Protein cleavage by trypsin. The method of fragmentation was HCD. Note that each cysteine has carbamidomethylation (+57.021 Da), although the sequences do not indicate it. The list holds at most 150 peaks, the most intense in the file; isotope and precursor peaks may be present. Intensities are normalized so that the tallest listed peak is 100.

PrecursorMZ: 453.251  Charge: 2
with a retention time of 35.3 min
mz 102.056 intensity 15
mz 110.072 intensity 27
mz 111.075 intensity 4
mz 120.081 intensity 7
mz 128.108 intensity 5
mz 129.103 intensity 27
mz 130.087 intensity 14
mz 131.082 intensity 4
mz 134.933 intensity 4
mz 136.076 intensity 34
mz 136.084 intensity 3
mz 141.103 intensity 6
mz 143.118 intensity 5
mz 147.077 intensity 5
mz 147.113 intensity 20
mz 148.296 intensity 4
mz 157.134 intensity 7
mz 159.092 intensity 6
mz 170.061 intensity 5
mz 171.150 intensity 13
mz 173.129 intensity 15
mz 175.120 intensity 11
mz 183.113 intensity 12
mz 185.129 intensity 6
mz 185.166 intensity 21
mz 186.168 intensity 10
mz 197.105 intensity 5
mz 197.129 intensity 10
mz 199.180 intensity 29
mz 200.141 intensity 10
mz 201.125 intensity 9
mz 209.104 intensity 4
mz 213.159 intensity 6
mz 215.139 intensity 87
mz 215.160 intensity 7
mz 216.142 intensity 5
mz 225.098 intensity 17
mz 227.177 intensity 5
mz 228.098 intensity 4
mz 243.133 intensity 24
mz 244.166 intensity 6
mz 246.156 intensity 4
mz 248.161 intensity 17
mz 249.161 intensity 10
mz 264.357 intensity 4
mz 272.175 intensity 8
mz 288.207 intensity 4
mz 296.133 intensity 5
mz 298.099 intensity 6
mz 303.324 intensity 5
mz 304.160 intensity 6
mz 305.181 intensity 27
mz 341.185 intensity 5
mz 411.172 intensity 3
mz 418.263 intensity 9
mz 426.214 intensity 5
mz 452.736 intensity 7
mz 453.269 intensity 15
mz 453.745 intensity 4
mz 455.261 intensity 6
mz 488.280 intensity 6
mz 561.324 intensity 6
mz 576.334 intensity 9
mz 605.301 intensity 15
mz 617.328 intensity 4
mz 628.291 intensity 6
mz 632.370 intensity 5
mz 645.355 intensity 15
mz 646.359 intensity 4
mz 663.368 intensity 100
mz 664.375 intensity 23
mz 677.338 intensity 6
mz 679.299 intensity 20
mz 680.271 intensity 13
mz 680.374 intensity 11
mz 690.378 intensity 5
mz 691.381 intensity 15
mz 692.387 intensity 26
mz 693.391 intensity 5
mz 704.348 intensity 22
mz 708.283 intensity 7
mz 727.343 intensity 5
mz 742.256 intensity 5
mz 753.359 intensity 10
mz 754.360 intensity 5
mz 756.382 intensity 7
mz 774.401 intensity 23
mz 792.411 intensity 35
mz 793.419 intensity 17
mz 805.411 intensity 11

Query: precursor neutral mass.
M = (m/z − 1.00728) × 2 = 904.487 Da.

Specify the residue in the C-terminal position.
K (lysine).

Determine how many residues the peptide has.
The peptide is 9 residues long.

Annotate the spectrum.
y(1) at 147.113; y(2) at 248.161; y(3) at 305.181; y(4) at 418.263; y(6) at 576.334; y(7) at 663.368; y(8) at 792.411; b(2) at 243.133; y(1)-H2O at 129.103; y(1)-NH3 at 130.087; y(4)-NH3^2 at 201.125; y(7)-H2O at 645.355; y(8)-H2O at 774.401; a(2) at 215.139; imm(E) at 102.056; a(2) iso1 at 216.142; y(7)-H2O iso1 at 646.359; y(7) iso1 at 664.375; y(8) iso1 at 793.419

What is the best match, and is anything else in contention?
LESGTLGTK
Estimated confidence: 0.99
Alternatives: none found

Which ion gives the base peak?
m/z 663.368 is assigned as y(7), that is, the last 7 residues (SGTLGTK), charge 1+.

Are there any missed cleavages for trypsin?
None were missed.

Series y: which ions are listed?
y1, y2, y3, y4, y6, y7 and y8.